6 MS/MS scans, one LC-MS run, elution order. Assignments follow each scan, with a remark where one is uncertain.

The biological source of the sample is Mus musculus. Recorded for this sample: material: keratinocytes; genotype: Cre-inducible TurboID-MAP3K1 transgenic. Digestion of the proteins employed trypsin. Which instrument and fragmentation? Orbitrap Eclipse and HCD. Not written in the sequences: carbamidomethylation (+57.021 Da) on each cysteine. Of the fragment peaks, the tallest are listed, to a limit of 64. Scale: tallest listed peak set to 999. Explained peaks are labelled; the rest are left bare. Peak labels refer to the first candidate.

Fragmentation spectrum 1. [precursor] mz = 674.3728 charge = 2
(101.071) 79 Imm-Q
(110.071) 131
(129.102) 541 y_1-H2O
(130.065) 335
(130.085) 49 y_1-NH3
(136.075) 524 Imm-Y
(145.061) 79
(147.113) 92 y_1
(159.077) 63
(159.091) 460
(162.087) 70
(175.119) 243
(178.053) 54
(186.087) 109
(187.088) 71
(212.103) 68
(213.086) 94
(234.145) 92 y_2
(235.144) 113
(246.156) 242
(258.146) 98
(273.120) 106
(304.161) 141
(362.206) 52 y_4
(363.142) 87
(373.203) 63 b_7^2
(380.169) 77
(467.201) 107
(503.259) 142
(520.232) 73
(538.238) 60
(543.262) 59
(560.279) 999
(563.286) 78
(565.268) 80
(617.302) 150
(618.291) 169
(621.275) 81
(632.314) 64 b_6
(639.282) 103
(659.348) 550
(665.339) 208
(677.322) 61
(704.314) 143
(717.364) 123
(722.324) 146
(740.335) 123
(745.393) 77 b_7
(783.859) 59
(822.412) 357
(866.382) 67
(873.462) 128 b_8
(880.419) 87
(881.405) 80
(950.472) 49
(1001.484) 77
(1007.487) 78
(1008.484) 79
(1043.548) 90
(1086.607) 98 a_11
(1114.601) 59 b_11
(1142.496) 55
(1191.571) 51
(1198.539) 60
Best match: RSPYAGLQLGASK
Posterior probability: 99%
Competing matches: none close
Modified residues: none; Molecular formula: C59H98N18O18; Calculated mass: 1346.7306 Da; Source protein: Tripartite motif-containing protein 29 (Trim29, Q8R2Q0); Location: 103-115; Protein's organism: Mus musculus

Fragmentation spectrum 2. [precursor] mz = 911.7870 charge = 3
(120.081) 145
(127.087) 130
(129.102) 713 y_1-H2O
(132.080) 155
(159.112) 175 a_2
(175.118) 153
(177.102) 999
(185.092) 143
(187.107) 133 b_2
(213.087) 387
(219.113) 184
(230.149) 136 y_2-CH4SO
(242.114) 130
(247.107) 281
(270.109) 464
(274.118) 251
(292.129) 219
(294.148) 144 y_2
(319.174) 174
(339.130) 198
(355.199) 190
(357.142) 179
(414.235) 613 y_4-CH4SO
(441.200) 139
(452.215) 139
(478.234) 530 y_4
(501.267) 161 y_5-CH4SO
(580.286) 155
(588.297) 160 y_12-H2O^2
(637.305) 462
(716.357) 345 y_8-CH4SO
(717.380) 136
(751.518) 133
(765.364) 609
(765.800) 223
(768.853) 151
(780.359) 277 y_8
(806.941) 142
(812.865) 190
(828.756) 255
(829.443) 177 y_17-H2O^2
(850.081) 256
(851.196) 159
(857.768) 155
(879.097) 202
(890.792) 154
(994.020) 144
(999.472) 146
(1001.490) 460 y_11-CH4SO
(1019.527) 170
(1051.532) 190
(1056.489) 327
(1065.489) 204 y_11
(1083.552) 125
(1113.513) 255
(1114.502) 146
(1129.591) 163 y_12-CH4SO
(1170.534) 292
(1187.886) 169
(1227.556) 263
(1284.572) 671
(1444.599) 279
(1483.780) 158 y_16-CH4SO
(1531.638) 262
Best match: VSGPDLDM[Oxidation]NLKGPSLKGDLGASSPSM[Oxidation]K
Posterior probability: 60%
Competing matches: none close

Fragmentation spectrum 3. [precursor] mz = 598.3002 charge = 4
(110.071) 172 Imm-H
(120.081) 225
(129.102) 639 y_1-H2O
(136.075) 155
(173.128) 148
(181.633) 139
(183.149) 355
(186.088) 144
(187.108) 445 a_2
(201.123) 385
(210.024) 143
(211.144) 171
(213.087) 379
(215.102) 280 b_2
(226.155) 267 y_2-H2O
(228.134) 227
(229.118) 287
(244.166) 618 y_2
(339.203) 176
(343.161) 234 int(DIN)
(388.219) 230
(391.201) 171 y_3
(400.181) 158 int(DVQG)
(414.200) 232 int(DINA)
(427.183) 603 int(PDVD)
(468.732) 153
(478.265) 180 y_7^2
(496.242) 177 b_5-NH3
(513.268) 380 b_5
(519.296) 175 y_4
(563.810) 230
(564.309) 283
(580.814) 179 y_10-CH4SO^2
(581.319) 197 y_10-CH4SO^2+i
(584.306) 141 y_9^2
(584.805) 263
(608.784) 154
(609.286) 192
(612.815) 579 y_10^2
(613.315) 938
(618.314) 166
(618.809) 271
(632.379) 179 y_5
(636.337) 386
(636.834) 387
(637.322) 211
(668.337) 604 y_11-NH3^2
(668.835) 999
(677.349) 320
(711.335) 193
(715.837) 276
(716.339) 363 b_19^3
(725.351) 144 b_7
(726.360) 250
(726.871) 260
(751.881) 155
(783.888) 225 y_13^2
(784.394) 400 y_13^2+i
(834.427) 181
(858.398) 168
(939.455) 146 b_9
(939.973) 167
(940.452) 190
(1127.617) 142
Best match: VDINAPDVDVQGPDWHLKM[Oxidation]PK
Posterior probability: 99%
Competing matches: none close
Modified residues: oxidation on M19; Molecular formula: C106H164N28O33S; Calculated mass: 2389.1736 Da; Source protein: AHNAK nucleoprotein (Ahnak, E9Q616); Location: 2478-2498; Protein's organism: Mus musculus

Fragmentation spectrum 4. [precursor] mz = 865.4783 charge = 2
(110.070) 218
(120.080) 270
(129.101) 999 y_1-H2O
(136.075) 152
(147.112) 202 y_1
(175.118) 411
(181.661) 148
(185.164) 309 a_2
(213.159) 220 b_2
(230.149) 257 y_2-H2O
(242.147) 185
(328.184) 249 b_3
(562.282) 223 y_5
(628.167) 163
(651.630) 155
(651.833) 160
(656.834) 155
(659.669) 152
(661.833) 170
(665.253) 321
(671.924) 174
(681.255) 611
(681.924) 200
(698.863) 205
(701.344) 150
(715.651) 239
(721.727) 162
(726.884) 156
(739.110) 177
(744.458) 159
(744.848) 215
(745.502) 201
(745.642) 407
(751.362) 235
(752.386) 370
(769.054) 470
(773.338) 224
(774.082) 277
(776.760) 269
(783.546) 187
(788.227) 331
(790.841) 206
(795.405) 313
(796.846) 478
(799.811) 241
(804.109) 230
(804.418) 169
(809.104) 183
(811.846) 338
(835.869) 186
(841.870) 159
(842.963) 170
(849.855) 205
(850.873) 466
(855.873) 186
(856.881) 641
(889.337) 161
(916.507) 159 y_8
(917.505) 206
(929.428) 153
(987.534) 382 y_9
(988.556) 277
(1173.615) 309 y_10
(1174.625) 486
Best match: VLDTKWALLQEQGTK
Posterior probability: 90%
Competing matches: none close
Modified residues: none; Molecular formula: C78H128N20O24; Calculated mass: 1728.9410 Da

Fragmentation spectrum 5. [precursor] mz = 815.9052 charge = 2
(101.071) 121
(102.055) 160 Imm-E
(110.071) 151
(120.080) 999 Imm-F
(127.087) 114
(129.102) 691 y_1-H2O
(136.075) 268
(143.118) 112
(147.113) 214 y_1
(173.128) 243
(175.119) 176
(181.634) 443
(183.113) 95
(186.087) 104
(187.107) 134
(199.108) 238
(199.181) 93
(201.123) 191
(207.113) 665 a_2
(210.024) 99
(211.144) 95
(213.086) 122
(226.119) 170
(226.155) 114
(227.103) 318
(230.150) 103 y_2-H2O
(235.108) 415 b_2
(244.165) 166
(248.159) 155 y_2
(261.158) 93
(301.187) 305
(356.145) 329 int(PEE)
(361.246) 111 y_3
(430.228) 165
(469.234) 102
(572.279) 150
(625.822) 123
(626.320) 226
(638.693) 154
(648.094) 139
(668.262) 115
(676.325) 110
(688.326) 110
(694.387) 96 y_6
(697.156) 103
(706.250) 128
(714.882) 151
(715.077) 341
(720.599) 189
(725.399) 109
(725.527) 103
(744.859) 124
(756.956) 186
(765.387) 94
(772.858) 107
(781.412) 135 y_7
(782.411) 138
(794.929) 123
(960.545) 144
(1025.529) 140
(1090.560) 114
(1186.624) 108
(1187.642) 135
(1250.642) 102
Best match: SFFPEEISSM[Oxidation]VLTK
Posterior probability: 80%
Competing matches: none close

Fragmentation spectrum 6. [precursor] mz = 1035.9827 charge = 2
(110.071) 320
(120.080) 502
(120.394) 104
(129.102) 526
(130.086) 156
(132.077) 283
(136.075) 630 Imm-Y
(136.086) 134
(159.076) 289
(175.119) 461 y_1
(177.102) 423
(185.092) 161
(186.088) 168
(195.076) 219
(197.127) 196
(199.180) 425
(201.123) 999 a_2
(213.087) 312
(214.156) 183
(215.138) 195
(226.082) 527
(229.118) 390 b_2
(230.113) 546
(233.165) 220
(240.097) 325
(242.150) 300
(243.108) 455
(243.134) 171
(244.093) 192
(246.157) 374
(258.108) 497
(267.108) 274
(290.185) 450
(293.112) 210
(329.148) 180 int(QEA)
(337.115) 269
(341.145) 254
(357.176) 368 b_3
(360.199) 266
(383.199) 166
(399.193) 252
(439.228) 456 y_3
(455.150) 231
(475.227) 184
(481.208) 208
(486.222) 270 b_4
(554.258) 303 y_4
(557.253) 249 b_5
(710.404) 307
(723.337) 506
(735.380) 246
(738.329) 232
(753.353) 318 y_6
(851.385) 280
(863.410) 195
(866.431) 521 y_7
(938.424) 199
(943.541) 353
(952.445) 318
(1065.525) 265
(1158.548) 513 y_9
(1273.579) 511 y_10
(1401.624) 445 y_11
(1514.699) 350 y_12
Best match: DLQEALQDYELQADTYR
Posterior probability: 99%
Competing matches: none close
Modified residues: none; Molecular formula: C89H135N23O34; Calculated mass: 2069.9542 Da; Source protein: Envoplakin (Evpl, Q9D952); Location: 813-829; Protein's organism: Mus musculus